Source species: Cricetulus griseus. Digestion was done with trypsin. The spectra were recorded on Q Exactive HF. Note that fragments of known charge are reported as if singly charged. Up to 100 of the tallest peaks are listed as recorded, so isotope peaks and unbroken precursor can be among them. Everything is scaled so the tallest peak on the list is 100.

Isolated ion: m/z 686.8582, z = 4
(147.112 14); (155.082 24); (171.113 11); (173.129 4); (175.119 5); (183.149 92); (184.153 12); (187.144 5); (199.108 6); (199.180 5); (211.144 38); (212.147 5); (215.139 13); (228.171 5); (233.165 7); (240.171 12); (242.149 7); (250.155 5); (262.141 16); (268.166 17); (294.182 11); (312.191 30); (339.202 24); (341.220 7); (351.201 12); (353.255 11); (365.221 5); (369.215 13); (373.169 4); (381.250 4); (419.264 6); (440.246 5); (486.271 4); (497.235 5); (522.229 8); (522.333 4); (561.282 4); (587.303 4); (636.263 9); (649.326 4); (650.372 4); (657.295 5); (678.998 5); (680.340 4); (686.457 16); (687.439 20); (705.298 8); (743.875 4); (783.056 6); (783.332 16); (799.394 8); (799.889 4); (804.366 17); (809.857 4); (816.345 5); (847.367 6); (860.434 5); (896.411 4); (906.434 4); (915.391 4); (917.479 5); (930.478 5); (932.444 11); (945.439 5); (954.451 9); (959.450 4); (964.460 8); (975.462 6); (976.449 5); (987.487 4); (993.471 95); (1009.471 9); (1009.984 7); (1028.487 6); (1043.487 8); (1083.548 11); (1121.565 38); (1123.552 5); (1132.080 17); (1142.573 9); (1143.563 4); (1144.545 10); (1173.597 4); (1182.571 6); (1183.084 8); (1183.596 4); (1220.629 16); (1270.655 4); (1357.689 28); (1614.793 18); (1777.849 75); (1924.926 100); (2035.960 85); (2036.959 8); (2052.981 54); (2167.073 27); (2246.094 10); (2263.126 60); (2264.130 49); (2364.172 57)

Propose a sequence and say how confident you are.
IGPITPLQFYQEHVKPLFNMEDK (confidence 0.99)

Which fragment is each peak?
147.112 is y1, 155.082 is int(GP), 171.113 is b2, 183.149 is int(PI-CO), 184.153 is int(PI-CO) M+1, 187.144 is int(IT-CO), 199.108 is int(TP), 211.144 is int(PI), 212.147 is int(PI) M+1, 215.139 is int(IT), 228.171 is int(VK), 240.171 is a3, 242.149 is int(LQ), 250.155 is b3-H2O, 262.141 is y2, 268.166 is b3, 294.182 is int(PIT-H2O), 312.191 is int(PIT), 339.202 is int(PLQ), 353.255 is a4, 369.215 is int(GPIT), 373.169 is y3-H2O, 381.250 is b4, 486.271 is int(PLQF), 497.235 is y8(2+), 522.229 is y4, 561.282 is y9(2+), 636.263 is y5, 743.875 is y12(2+), 783.332 is y6, 799.394 is y13-NH3(2+), 799.889 is y13-NH3(2+) M+1, 896.411 is y7, 954.451 is y15-NH3(2+), 975.462 is y8-H2O, 976.449 is y8-NH3, 993.471 is y8, 1083.548 is y17(2+), 1121.565 is y9, 1123.552 is y18-NH3(2+), 1132.080 is y18(2+), 1173.597 is y19-H2O(2+), 1182.571 is y19(2+), 1220.629 is y10, 1357.689 is y11, 1614.793 is y13, 1777.849 is y14, 1924.926 is y15, 2035.960 is y16-NH3, 2036.959 is y16-NH3 M+1, 2052.981 is y16, 2246.094 is y18-NH3, 2263.126 is y18, 2264.130 is y18 M+1, 2364.172 is y19

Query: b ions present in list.
b2, b3 and b4.

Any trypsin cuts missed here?
Missed cleavages: none.

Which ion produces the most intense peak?
The ion y15 gives the peak at m/z 1924.926; it corresponds to the last 15 residues (FYQEHVKPLFNMEDK), charge 1+.

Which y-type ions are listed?
y1, y2, y4, y5, y6, y7, y8, y9, y10, y11, y12, y13, y14, y15, y16, y17, y18 and y19.